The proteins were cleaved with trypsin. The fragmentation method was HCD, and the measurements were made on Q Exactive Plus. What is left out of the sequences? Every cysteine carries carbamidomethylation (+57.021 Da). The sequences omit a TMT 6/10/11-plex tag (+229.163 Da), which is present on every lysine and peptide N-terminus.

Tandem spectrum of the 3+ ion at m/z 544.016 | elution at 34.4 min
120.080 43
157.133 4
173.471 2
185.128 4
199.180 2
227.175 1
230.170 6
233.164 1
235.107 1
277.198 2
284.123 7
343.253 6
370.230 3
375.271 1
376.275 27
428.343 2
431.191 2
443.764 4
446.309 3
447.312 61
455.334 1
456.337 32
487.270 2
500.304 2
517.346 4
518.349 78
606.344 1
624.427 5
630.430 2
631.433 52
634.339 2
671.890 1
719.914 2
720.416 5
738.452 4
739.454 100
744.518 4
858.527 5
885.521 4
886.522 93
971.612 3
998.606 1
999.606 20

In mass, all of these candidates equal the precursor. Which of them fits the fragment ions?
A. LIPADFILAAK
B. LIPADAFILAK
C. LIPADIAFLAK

A

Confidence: almost certain
Peak annotations: 120.080: imm F, 157.133: internal LA-CO, 185.128: internal LA, 199.180: internal IL-CO, 227.175: internal IL, 230.170: cleaved tag, 284.123: internal PAD, 343.253: b1, 376.275: y1, 428.343: a2, 431.191: internal PADF, 447.312: y2, 456.337: b2, 518.349: y3, 624.427: b4, 631.433: y4, 739.454: b5, 744.518: y5, 858.527: a6, 886.522: b6, 971.612: a7, 999.606: b7